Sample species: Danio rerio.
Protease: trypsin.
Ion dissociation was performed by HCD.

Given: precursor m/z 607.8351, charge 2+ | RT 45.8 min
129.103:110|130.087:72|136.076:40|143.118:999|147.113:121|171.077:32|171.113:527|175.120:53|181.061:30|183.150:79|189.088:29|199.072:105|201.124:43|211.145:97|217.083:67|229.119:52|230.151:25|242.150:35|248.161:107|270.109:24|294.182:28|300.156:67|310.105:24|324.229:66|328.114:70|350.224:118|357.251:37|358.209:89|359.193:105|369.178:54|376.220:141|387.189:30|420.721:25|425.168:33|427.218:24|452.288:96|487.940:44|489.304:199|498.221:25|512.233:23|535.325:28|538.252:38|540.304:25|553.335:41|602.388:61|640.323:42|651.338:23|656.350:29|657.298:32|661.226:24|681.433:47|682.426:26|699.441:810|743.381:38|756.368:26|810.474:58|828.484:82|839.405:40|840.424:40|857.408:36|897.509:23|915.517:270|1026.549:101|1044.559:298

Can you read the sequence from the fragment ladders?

Neutral mass 1213.656 Da (precursor m/z 607.8351, 2+).

y series, read from the C-terminus, beginning at water plus a proton (19.018):
y1 147.113: +128.095 = K
y2 248.161: +101.048 = T
y3 376.220: +128.059 = Q
y4 489.304: +113.084 = L/I
y5 602.388: +113.084 = L/I
y6 699.441: +97.053 = P
y7 828.484: +129.043 = E
y8 915.517: +87.033 = S
y9 1044.559: +129.042 = E
From the final y ion to the full peptide (MH+): 170.10 = a gap that may be A + V, or G + L/I (this step gives no order)

b series from the N-terminal end, starting value H+ (1.007):
b2 171.113: +170.106 = a gap that may be A + V, or G + L/I (this step gives no order)
b3 300.156: +129.043 = E
b4 387.189: +87.033 = S

These steps get as far as <170.106>ESEPLLQTK, leaving the gaps open. I and L are not distinguished.

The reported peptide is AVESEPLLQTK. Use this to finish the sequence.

AV weighs 170.106, for the gap of 170.106.
Whole peptide: calculated 1213.655 Da, measured 1213.656.

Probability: 99%
Assigned peaks:
147.113: y1
248.161: y2
376.220: y3
489.304: y4
602.388: y5
699.441: y6
350.224: y6++
828.484: y7
915.517: y8
1044.559: y9
171.113: b2
300.156: b3
387.189: b4
129.103: y1-H2O
130.087: y1-NH3
230.151: y2-H2O
358.209: y3-H2O
359.193: y3-NH3
681.433: y6-H2O
810.474: y7-H2O
897.509: y8-H2O
1026.549: y9-H2O
369.178: b4-H2O
498.221: b5-H2O
143.118: a2
183.150: internal PL-CO
189.088: internal ES-CO
199.072: internal ES-H2O
201.124: internal VE-CO
211.145: internal PL
217.083: internal ES
229.119: internal VE
242.150: internal LQ
324.229: internal PLL
427.218: internal SEPL
452.288: internal PLLQ
553.335: internal PLLQT